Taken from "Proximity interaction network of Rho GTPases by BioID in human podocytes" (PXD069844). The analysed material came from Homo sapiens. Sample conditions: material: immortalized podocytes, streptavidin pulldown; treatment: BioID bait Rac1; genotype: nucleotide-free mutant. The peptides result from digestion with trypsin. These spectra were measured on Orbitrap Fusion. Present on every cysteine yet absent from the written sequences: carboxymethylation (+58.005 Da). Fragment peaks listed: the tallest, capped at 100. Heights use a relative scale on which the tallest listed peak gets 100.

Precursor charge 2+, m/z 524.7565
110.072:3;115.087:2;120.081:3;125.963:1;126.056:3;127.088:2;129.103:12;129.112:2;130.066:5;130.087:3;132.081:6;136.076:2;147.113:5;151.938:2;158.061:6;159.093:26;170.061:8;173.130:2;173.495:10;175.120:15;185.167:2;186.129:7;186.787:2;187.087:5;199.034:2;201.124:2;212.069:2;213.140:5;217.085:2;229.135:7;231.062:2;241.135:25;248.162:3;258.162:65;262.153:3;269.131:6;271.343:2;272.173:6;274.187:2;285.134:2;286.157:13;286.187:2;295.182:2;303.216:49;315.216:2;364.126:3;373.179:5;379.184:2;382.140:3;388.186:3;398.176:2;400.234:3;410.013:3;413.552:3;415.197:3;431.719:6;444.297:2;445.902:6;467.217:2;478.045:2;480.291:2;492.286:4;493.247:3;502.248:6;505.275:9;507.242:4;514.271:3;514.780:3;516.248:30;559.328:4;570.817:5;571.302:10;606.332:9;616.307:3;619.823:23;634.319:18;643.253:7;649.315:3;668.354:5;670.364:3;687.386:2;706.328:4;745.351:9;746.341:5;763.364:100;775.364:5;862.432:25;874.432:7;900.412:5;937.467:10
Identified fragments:
175.120,y1 +R
303.216,y2 +K
505.275,y4 +SD
634.319,y5 +E
763.364,y6 +E
862.432,y7 +V
431.719,y7++
286.157,b2 +WV
415.197,b3 +E
286.187,y2-NH3
400.234,y3-H2O
616.307,y5-H2O
745.351,y6-H2O
746.341,y6-NH3
373.179,y6-H2O++
258.162,a2
516.248,prec-NH3++
217.085,ES internal
159.093,W immonium
Ranked matches: {"WVEESDKR": "very strong, 99%"}
Modifications: none | Mass error: -0.1 ppm | Explained intensity: 54% | Bonds covered: 6 of 7 | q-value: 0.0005 | Protein match: ATP-dependent RNA helicase DDX3X (DDX3X, O00571) | Position in protein: 421-428 | Precursor neutral mass: 1047.498 Da | Order not shown by the fragments: S5-D6